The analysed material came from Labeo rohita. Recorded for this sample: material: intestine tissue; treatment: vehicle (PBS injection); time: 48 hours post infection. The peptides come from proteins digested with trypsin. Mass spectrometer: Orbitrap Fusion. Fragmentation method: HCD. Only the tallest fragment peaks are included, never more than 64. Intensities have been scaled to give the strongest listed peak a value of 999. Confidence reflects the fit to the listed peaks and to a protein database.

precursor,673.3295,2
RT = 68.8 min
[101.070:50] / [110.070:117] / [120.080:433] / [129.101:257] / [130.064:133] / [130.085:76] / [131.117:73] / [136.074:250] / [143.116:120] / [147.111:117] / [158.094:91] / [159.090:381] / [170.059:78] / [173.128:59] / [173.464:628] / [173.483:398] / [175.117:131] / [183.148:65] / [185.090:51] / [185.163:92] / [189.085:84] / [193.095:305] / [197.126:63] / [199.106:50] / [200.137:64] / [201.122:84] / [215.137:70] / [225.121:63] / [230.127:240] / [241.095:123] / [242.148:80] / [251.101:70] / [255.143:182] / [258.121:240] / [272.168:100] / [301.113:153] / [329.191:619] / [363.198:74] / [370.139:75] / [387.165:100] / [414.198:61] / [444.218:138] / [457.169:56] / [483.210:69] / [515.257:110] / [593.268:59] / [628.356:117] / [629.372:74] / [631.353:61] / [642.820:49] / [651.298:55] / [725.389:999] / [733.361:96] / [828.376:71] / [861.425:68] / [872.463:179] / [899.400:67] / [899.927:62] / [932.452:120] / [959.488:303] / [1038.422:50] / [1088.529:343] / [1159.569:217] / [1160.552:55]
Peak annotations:
120.08,F immonium
158.09,y1-NH3
159.09,W immonium
175.12,y1
230.13,a2
255.14,y2-NH3
258.12,b2
272.17,y2
329.19,y3
363.20,y7 2+
387.17,b3
444.22,y4
515.26,y5
725.39,y7
872.46,y8
959.49,y9
1088.53,y10
1159.57,y11
Best candidate: WAESFPIAN(+0.98)GPR
Posterior probability: 99%
Mods: deamidation on N9
Molecular formula: C62H88N16O18
Theoretical neutral mass: 1344.6463 Da
Mass error: -1.3 ppm
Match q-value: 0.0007
Observed mass: 1344.644 Da